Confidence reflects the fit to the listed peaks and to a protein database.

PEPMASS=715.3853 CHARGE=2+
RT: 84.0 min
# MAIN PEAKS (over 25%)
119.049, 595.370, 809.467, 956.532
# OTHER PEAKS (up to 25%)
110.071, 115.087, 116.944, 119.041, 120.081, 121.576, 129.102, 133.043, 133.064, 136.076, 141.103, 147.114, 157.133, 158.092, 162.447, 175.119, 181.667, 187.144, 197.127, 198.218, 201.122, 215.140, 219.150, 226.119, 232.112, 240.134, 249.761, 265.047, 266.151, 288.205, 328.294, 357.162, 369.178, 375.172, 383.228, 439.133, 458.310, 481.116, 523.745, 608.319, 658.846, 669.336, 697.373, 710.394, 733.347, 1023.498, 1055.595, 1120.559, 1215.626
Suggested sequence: LTC(+57.02)VFVDHGLLR
Confidence: high, 99%
Mods: carbamidomethylation on C3
Intensity explained: 49%
Cleavages seen: 10 of 11
Organism: Mycobacterium tuberculosis
Neutral mass: 1428.756 Da
Order taken from the database: G9-L10
Peak labels:
ion	m/z
y8	956.532
y5	595.370
y7	809.467
y1	175.119
y6	710.394
y9	1055.595
y10	1215.626
y4	458.310
b3-H2O	357.162
b2	215.140
a2	187.144
Imm-F	120.081
y10²⁺	608.319
y11²⁺	658.846
b3	375.172
Imm-C(cam)	133.043
y2	288.205
y1-NH3	158.092
b2-H2O	197.127
Imm-H	110.071

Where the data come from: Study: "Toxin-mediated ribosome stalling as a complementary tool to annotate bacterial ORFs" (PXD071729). Material from Mycobacterium tuberculosis H37Rv was analysed. Cultures induced with anhydrotetracycline 36 h, labelled with azidohomoalanine 12 h; newly synthesized proteins captured on alkyne click-chemistry resin, on-column trypsin digestion; label-free LC-MS/MS on Orbitrap Eclipse. Digested with trypsin. Recorded on Orbitrap Eclipse.